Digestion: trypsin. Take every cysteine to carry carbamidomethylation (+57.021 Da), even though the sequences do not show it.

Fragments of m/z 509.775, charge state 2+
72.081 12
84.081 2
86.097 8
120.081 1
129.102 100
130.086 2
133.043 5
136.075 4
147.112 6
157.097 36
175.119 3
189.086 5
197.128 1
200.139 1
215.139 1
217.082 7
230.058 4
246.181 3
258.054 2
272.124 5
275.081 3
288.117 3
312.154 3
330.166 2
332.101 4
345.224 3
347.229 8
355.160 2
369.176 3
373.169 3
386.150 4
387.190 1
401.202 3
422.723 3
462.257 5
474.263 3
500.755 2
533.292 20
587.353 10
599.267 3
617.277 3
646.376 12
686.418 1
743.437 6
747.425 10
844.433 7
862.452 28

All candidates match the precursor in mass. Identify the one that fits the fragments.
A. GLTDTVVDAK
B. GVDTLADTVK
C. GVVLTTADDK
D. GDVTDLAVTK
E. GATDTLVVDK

B fits best.

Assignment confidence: high, 99%
Ions assigned: 147.112 is y1; 246.181 is y2; 347.229 is y3; 462.257 is y4; 533.292 is y5; 646.376 is y6; 747.425 is y7; 862.452 is y8; 157.097 is b2; 272.124 is b3; 373.169 is b4; 130.086 is y1-NH3; 844.433 is y8-H2O; 422.723 is y8-H2O 2+; 355.160 is b4-H2O; 129.102 is a2; 189.086 is int DT-CO; 197.128 is int TL-H2O; 215.139 is int TL; 217.082 is int DT; 288.117 is int ADT; 312.154 is int DTL-H2O; 330.166 is int DTL; 401.202 is int DTLA; 72.081 is imm. V; 84.081 is imm. K-NH3; 86.097 is imm. L/I
Looks chimeric with: CNGVLEGIR, 2+, precursor 509.26. Ions: 175.119 is y1; 275.081 is b2; 332.101 is b3; 345.224 is y3; 474.263 is y4; 587.353 is y5; 686.418 is y6; 743.437 is y7